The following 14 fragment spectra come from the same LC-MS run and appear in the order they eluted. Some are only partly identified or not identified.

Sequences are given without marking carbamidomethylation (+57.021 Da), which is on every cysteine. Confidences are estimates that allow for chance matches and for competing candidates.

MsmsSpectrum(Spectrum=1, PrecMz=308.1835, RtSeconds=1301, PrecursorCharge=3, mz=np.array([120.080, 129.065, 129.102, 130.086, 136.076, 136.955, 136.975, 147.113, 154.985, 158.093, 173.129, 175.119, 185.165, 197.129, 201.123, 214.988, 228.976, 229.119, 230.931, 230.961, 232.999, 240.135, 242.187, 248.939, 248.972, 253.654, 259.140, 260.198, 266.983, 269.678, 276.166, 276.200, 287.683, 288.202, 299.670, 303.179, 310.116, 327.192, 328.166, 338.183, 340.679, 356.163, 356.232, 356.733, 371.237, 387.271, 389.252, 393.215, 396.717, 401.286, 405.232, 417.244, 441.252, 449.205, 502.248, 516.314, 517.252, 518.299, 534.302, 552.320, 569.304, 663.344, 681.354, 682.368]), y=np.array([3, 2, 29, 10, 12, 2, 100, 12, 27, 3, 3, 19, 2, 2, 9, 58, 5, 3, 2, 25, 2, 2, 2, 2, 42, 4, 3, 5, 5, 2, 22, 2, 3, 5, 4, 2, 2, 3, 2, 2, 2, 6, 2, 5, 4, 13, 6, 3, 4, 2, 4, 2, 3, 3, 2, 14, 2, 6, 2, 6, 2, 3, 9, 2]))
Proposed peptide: IKEYLTR (0.98)
Formula: C42H71N11O12 | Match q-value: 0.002
Fragment assignments: Imm-Y at 136.076, y1-NH3 at 158.093, y1 at 175.119, b2 at 242.187, y2-NH3 at 259.140, y2 at 276.166, y3-H2O at 371.237, y3 at 389.252, y6-NH3²⁺ at 396.717, y6²⁺ at 405.232, b4 at 534.302, y4 at 552.320, y5-H2O at 663.344, y5 at 681.354

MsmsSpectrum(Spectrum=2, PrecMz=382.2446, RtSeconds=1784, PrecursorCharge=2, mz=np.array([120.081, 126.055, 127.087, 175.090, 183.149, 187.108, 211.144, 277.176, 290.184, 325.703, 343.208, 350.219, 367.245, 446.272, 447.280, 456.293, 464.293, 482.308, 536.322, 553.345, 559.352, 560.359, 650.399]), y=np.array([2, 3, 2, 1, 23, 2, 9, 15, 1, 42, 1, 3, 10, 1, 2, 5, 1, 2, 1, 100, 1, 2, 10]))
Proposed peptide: LPPLRPA (0.90)
Formula: C36H62N10O8 | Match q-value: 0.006
Fragment assignments: a2 at 183.149, y2 at 187.108, b2 at 211.144, y5²⁺ at 277.176, b3-H2O at 290.184, y6²⁺ at 325.703, y3 at 343.208, internal-PLR at 367.245, y4 at 456.293, y5-NH3 at 536.322, y5 at 553.345, b5-NH3 at 560.359, y6 at 650.399

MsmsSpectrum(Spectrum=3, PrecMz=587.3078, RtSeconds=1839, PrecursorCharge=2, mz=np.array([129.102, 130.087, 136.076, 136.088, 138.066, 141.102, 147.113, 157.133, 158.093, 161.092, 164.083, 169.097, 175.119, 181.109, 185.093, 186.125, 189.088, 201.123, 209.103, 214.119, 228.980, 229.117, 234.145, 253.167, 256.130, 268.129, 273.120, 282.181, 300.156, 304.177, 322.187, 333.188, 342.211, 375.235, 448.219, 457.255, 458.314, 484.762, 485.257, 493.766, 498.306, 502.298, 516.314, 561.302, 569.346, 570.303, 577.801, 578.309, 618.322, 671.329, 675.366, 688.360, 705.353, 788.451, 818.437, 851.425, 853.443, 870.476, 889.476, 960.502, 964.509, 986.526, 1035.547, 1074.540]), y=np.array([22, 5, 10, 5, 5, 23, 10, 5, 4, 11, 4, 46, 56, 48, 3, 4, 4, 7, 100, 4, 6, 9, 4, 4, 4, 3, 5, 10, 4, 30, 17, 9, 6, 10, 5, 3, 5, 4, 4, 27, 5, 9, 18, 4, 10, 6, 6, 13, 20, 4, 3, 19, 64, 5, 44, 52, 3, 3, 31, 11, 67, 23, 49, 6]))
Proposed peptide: VNGDLQEIASK (0.75)
Fragment assignments: y1-H2O at 129.102, y1-NH3 at 130.087, y1 at 147.113, a2 at 186.125, b2 at 214.119, y2 at 234.145, p-H2O²⁺ at 578.309, y6 at 675.366, y7 at 788.451, b8-H2O at 851.425, y9 at 960.502, y10 at 1074.540

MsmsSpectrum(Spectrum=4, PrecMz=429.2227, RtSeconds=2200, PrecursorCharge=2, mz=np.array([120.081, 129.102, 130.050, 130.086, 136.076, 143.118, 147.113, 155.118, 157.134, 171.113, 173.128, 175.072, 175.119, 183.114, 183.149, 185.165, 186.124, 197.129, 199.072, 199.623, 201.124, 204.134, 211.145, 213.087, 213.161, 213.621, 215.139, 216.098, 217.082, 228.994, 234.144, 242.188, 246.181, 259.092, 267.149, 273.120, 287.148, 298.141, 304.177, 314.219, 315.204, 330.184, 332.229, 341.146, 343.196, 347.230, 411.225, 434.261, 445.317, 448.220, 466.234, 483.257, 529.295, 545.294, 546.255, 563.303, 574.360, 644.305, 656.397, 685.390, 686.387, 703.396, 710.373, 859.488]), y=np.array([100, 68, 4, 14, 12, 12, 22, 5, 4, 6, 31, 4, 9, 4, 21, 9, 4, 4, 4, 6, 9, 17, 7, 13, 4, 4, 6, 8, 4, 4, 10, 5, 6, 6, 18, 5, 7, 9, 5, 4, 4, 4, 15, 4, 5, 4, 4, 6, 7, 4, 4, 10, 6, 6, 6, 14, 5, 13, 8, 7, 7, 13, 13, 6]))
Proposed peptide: FFESISK (0.98)
Formula: C41H60N8O12 | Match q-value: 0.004
Fragment assignments: Imm-F at 120.081, y1-H2O at 129.102, y1-NH3 at 130.086, y1 at 147.113, y2 at 234.144, a2 at 267.149, y3 at 347.230, y4 at 434.261, y5-H2O at 545.294, y5 at 563.303, y6 at 710.373

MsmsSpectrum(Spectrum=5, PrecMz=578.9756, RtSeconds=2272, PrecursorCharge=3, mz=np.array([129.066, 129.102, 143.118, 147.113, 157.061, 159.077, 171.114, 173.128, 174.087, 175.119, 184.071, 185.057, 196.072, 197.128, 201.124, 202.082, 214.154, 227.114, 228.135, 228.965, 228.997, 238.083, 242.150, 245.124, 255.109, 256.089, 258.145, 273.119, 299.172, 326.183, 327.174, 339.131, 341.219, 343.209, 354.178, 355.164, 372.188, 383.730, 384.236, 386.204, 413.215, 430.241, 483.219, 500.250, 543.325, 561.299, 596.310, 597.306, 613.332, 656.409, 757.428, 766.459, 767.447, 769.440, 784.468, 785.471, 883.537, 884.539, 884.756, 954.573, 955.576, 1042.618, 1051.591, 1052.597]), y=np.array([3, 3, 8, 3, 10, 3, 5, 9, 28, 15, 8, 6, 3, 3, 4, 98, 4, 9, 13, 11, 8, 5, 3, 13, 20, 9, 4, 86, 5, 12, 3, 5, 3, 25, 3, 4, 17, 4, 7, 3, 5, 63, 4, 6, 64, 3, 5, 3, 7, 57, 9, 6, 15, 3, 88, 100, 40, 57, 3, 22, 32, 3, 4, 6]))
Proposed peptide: not identified
Some peaks fit a peptide that may have been co-isolated: NSAVQLLSPAR/2 at m/z 578.33, with y1 at 175.119, b2 at 202.082, b3 at 273.119, y3 at 343.209, b4 at 372.188, y4 at 430.241, b5 at 500.250, y5 at 543.325, b6 at 613.332, y6 at 656.409, y7 at 784.468, y8 at 883.537, y9 at 954.573

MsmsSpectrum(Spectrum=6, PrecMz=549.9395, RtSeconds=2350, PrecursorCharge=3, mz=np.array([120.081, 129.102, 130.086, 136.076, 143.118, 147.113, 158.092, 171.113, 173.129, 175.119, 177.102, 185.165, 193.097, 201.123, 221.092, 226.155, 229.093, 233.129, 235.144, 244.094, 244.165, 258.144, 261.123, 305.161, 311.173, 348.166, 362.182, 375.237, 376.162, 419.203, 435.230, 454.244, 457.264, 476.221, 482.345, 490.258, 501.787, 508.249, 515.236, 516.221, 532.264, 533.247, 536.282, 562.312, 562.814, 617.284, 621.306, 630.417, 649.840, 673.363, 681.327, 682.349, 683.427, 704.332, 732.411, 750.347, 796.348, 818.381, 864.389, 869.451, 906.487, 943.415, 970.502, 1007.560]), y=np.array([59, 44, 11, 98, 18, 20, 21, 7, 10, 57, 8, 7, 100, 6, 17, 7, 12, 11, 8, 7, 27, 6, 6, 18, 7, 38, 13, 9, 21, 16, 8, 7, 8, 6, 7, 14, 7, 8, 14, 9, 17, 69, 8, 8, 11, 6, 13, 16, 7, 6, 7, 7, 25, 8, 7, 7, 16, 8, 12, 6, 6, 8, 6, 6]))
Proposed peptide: unknown

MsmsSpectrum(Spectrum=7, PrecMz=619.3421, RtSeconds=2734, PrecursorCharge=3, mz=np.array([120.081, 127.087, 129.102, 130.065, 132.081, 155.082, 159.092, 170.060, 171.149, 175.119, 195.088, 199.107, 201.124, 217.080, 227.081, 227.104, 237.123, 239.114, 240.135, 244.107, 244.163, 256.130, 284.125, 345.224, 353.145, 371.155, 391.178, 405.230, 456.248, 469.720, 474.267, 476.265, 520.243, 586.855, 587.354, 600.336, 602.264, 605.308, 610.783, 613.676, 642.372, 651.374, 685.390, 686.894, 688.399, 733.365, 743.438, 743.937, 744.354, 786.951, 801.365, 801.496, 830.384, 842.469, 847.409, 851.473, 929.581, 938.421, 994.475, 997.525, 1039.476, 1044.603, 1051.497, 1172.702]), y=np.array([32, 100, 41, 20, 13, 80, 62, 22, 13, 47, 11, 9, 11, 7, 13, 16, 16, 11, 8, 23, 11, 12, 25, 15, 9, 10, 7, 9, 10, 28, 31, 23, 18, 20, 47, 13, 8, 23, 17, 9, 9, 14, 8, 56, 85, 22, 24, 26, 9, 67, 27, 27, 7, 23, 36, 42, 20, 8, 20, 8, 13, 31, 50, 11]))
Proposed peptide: none found

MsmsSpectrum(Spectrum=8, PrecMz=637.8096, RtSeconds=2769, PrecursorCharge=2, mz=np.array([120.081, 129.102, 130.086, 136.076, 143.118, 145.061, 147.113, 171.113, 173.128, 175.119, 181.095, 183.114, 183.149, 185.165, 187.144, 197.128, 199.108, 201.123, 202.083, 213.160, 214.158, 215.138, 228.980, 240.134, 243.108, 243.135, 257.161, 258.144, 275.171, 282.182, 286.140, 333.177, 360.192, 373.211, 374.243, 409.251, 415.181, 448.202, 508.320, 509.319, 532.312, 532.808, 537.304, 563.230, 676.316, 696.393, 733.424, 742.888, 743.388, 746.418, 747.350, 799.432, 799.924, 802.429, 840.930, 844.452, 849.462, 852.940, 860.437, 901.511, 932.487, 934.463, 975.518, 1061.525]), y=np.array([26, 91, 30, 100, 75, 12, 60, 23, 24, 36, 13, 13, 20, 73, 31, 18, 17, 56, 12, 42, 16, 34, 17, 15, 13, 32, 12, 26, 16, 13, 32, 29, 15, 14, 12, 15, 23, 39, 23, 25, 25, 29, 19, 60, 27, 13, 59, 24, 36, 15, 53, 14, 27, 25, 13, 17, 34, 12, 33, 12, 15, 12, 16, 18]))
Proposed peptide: GDLEIAVEDGEK (0.98)
Formula: C53H87N13O23 | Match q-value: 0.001
Fragment assignments: y1-H2O at 129.102, y1-NH3 at 130.086, a2 at 145.061, y1 at 147.113, a3 at 258.144, b3 at 286.140, y3 at 333.177, b4 at 415.181, y4 at 448.202, y6 at 676.316, y7 at 747.350, y8 at 860.437

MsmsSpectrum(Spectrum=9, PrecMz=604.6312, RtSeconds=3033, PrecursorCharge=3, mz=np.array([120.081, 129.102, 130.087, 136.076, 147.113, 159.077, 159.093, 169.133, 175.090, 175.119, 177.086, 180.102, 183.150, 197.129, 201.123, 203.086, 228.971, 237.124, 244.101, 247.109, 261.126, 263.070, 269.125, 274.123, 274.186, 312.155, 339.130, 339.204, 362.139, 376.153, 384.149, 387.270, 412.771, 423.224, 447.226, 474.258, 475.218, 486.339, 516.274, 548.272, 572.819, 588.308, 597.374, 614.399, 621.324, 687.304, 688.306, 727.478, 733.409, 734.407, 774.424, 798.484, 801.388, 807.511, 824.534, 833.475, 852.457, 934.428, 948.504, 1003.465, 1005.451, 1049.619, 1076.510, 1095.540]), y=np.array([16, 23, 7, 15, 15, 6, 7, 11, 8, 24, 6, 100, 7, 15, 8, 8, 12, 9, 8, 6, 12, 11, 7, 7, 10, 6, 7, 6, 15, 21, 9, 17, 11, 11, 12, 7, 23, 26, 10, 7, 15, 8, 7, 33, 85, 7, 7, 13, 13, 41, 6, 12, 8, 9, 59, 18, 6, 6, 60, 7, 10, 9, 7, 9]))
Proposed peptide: unknown

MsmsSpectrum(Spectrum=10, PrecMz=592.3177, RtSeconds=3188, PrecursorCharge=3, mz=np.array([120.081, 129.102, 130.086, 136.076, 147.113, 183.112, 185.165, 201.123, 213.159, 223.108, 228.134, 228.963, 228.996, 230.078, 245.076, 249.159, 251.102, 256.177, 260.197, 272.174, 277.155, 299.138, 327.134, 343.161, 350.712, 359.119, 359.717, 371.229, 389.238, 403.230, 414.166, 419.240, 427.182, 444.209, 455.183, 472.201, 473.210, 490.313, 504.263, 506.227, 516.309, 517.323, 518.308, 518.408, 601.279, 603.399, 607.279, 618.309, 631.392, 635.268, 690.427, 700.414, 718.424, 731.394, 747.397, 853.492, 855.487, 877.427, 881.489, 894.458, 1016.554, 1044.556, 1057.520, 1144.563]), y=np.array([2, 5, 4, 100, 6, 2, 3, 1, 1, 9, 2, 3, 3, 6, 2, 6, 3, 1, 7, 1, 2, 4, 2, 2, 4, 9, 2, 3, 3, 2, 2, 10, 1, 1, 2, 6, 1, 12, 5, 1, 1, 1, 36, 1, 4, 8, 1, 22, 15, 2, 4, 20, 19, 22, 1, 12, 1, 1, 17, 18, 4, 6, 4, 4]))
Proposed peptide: unidentified

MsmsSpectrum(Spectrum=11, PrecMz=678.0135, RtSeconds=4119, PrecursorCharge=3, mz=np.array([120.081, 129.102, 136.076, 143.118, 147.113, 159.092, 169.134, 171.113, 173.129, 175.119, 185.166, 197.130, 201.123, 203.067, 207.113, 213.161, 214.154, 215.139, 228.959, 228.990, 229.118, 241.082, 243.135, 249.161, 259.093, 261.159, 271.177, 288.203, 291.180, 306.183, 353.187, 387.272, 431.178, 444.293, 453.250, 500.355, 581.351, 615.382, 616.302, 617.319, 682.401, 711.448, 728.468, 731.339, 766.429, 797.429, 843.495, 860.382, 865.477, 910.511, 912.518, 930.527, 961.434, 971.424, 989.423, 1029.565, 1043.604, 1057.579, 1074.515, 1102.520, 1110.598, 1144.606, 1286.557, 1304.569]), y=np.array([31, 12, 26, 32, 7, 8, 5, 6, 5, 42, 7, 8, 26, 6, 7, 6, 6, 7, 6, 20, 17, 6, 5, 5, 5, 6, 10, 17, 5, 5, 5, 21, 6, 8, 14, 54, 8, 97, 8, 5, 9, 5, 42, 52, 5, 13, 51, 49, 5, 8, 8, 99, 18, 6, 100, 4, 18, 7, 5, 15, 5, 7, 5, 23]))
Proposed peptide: unknown

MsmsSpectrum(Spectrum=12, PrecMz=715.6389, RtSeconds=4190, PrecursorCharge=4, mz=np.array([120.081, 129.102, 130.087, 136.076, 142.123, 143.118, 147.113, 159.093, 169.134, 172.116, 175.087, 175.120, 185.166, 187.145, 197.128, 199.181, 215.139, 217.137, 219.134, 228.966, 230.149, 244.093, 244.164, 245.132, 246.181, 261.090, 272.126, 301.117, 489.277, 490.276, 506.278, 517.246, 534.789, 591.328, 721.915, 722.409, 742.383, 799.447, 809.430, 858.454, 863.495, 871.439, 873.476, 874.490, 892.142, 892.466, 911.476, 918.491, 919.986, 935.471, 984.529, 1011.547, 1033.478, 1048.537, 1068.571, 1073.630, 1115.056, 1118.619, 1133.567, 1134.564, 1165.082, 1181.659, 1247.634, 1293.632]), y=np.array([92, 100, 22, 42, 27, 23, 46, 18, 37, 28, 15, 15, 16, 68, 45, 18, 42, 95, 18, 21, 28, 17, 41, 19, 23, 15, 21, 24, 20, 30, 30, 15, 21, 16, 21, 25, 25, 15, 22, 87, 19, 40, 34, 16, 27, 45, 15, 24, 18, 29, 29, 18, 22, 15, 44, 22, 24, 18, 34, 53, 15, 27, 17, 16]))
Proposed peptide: unassigned

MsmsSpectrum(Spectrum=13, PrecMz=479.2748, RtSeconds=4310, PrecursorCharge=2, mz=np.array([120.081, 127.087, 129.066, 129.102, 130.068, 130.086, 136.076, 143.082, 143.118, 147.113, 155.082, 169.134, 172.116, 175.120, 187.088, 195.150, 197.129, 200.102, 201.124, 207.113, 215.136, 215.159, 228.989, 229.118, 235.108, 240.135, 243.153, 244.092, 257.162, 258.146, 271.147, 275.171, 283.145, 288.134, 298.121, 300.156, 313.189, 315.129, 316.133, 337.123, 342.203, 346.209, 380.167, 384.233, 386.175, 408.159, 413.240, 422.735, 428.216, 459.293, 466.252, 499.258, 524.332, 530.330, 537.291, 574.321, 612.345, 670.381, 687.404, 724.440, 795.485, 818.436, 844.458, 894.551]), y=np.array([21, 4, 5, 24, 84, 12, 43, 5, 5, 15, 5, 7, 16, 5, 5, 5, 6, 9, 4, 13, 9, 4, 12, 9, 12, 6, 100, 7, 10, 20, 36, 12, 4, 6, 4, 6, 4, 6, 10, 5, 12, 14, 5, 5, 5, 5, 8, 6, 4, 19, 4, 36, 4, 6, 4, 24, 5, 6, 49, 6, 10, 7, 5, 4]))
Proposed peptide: unassigned

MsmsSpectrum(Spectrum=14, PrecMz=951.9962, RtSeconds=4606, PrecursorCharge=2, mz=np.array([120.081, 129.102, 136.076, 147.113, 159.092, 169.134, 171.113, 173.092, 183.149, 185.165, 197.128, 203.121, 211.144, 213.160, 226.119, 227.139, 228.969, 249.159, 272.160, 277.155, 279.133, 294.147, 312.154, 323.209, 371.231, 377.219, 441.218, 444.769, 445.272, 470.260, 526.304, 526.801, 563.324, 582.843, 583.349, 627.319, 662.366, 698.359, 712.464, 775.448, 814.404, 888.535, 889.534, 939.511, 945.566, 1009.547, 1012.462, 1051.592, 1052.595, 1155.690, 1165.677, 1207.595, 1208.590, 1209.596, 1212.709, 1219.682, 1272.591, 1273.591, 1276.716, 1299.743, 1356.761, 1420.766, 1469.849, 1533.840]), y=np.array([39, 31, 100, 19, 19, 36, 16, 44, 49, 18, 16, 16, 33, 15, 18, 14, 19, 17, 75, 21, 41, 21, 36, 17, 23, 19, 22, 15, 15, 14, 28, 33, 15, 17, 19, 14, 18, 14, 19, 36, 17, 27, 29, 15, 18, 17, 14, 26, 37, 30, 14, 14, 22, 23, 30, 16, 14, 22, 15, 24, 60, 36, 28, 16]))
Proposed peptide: unknown

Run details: Sample details: organism: Metallosphaera javensis; material: whole cells; treatment: none (host monoculture). Proteolytic enzyme: trypsin. MS/MS on Orbitrap Exploris 480, fragmentation by HCD.